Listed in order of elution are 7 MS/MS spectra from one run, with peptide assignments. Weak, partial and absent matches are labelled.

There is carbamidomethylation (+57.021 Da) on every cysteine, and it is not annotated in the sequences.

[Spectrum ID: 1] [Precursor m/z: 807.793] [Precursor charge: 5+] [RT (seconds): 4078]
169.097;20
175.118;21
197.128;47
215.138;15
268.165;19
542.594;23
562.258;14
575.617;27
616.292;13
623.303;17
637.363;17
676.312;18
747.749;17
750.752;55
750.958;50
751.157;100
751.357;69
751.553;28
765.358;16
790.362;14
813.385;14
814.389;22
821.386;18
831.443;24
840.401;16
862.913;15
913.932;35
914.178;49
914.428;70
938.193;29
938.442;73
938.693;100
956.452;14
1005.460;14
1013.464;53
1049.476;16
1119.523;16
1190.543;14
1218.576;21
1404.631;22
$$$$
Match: LTAPPAEPAARPEASAHENVPNSSHVDVEDDGHSIYVR - 60%
Fragment assignments:
175.12: y1
197.13: b2-18
215.14: b2
268.17: b3-18
637.36: y5
750.75: y35^5
750.96: y35^5 M+1
751.16: y35^5 M+2
751.36: y35^5 M+3
831.44: y7
1013.46: y18^2
1190.54: y10
1404.63: y12

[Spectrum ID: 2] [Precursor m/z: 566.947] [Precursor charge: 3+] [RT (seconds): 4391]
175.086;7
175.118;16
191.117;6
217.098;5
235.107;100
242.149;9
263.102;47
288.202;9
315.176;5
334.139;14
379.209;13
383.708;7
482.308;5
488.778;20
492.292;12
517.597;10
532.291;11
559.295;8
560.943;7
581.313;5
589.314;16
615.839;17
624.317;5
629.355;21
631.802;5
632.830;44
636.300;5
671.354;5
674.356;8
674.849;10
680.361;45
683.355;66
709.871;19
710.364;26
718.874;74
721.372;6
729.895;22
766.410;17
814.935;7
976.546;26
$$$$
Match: DFATSNSPLHHLGFR - 99%
Fragment assignments:
175.12: y1
235.11: a2
263.10: b2
315.18: y5^2
334.14: b3
379.21: y3
383.71: y6^2
488.78: y8^2
492.29: y4
532.29: y9^2
560.94: prec-18^3
589.31: y10^2
624.32: y11-17^2
629.36: y5
632.83: y11^2
674.36: y12-18^2
683.36: y12^2
709.87: y13-18^2
710.36: y13-17^2
718.87: y13^2
766.41: y6
976.55: y8

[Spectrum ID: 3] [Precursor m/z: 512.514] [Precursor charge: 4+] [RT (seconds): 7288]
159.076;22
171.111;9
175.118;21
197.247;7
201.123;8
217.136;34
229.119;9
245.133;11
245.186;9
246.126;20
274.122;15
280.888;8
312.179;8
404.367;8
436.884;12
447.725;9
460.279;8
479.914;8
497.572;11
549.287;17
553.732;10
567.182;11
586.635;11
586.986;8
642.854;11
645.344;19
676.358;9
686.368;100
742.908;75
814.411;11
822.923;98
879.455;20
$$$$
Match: SAMLCLSSRPWLGYIHR - 99%
Fragment assignments:
159.08: b2
171.11: internal LG
175.12: y1
201.12: internal LS
217.14: internal ML-28
245.13: internal ML
246.13: internal LC-28
274.12: internal LC
312.18: y2
642.85: y10^2
645.34: y5
686.37: y11^2
742.91: y12^2
814.41: y13-17^2
822.92: y13^2
879.46: y14^2

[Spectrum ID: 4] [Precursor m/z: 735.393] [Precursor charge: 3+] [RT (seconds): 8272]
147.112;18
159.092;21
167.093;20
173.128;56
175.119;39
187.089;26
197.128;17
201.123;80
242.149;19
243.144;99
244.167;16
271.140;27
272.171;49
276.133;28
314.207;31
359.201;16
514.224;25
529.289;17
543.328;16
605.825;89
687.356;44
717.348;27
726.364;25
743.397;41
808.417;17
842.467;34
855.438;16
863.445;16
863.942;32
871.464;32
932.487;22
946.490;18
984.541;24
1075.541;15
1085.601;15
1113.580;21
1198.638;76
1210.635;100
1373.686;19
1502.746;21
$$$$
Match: SLLFQIEYPEIEDNIKPR - 99%
Fragment assignments:
173.13: a2
175.12: y1
201.12: b2
242.15: internal QI
272.17: y2
276.13: internal FQ
314.21: b3
605.83: y10^2
687.36: y11^2
808.42: y13^2
863.45: y14-18^2
863.94: y14-17^2
871.46: y7
984.54: y8
1113.58: y9
1210.64: y10
1373.69: y11
1502.75: y12

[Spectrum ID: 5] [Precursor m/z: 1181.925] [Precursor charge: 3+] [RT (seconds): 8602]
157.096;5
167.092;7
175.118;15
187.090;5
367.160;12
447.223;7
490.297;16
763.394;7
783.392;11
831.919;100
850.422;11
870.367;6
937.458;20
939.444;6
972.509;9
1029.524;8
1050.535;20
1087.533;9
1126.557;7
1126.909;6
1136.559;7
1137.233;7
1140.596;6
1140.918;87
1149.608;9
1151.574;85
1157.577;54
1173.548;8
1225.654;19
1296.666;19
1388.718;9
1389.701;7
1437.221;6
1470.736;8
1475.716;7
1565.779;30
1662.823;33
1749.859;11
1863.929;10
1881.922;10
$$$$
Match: SYTLLLGHSGPVYSATFSPPGDFVLSSSADTTIR - 90%
Fragment assignments:
175.12: y1
367.16: internal PPGD
447.22: b4-18
490.30: y4
763.39: y7
783.39: y15^2
831.92: y16^2
850.42: y8
937.46: y9
972.51: b9
1029.52: b10
1050.54: y10
1149.61: y11
1225.65: b12
1296.67: y12
1388.72: b13
1565.78: y15
1662.82: y16
1749.86: y17
1863.93: b18-18
1881.92: b18

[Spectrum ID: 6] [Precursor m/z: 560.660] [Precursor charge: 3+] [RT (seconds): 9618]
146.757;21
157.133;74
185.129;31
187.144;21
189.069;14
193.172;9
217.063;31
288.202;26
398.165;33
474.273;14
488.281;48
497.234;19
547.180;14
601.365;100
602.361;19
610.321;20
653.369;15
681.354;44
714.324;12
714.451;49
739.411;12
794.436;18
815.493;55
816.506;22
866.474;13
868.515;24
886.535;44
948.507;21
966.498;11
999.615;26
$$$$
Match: AIGPQDVLATLLNNLK - 90%
Fragment assignments:
157.13: a2
185.13: b2
398.17: internal GPQD
488.28: y4
601.37: y5
681.35: b7
714.45: y6
739.41: y14-18^2
794.44: b8
815.49: y7
868.52: y8-18
886.54: y8
948.51: b10-18
999.62: y9

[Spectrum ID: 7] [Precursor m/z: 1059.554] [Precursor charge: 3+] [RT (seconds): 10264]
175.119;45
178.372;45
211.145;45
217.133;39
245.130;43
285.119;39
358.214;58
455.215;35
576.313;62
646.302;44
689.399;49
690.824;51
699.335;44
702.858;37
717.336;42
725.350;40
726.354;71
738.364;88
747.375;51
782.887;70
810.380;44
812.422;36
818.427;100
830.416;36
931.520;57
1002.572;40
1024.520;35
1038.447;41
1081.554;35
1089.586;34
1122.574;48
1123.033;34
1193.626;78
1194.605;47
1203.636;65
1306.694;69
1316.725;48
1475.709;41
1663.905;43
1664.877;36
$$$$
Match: SNTIAFDEDVPLFALNLINSAIELGGSSIR - 90%
Fragment assignments:
175.12: y1
285.12: b3-18
358.21: y3-17
576.31: y6
689.40: y7
818.43: y8
931.52: y9
1002.57: y10
1089.59: y11
1203.64: y12
1316.73: y13

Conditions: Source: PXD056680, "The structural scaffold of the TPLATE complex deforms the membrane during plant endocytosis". Derived from Arabidopsis thaliana. The protease here was trypsin.